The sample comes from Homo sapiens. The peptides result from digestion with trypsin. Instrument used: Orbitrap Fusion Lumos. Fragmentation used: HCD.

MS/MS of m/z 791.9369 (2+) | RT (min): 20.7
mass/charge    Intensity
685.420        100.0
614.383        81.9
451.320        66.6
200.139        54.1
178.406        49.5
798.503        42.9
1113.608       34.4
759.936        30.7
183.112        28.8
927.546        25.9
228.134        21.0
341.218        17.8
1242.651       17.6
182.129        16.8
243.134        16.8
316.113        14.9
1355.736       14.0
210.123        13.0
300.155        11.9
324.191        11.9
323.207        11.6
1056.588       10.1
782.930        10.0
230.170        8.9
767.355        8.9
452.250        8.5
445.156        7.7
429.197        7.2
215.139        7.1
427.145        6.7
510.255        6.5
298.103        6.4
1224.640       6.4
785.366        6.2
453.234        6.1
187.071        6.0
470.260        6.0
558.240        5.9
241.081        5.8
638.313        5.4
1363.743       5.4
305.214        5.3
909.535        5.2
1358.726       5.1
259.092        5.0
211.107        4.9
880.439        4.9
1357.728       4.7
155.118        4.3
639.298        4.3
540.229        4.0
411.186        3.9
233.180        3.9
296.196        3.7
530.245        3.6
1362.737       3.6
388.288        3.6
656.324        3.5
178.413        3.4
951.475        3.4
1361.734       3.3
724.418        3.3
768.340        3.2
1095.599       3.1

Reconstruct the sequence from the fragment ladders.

In neutral form, the 2+ precursor at m/z 791.9369 has a mass of 1581.859 Da.

The y ladder begins at 19.018 (water plus a proton) and is read from the C-terminus:
y1 451.320: +432.302 = K(+304.21)
y2 614.383: +163.063 = Y
y3 685.420: +71.037 = A
y4 798.503: +113.083 = L/I
y5 927.546: +129.043 = E
y6 1056.588: +129.042 = E
y7 1113.608: +57.020 = G
y8 1242.651: +129.043 = E
y9 1355.736: +113.085 = L/I
Going from the last y ion to the whole peptide (MH+): 227.13 = perhaps A + R, or L/I + N, or Q + V (order unknown)

b series, N-terminal end first, starting from the mass of a proton (1.007):
b2 228.134: +227.127 = perhaps A + R, or L/I + N, or Q + V (order unknown)
b3 341.218: +113.084 = L/I
b4 470.260: +129.042 = E
b? 656.324: +186.064 = perhaps W, or A + D, or E + G (order unknown)
b? 785.366: +129.042 = E

Partial sequence: <227.127>LEGEELAYK[TMTpro]. Leu and Ile weigh the same, so both are written L.

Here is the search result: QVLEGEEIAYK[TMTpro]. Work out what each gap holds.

The gap of 227.127 is QV, calculated 227.127.
Whole peptide: calculated 1581.857 Da, measured 1581.859.

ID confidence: 0.99
Ions assigned: 685.420 is y3, 614.383 is y2, 451.320 is y1, 200.139 is a2, 798.503 is y4, 1113.608 is y7, 927.546 is y5, 228.134 is b2, 341.218 is b3, 1242.651 is y8, 243.134 is LE internal, 316.113 is EGE internal, 1355.736 is y9, 210.123 is b2-H2O, 300.155 is LEG internal, 324.191 is b3-NH3, 323.207 is b3-H2O, 1056.588 is y6, 782.930 is prec-H2O 2+, 767.355 is b7-H2O, 452.250 is b4-H2O, 445.156 is EGEE internal, 429.197 is LEGE internal, 215.139 is LE-CO internal, 510.255 is b5-NH3, 298.103 is EGE-H2O internal, 1224.640 is y8-H2O, 785.366 is b7, 453.234 is b4-NH3, 187.071 is EG internal, 470.260 is b4, 241.081 is EE-H2O internal, 638.313 is b6-H2O, 305.214 is whole tag, 909.535 is y5-H2O, 259.092 is EE internal, 211.107 is b2-NH3, 880.439 is b8-H2O, 639.298 is b6-NH3, 656.324 is b6, 951.475 is b9-H2O, 768.340 is b7-NH3, 1095.599 is y7-H2O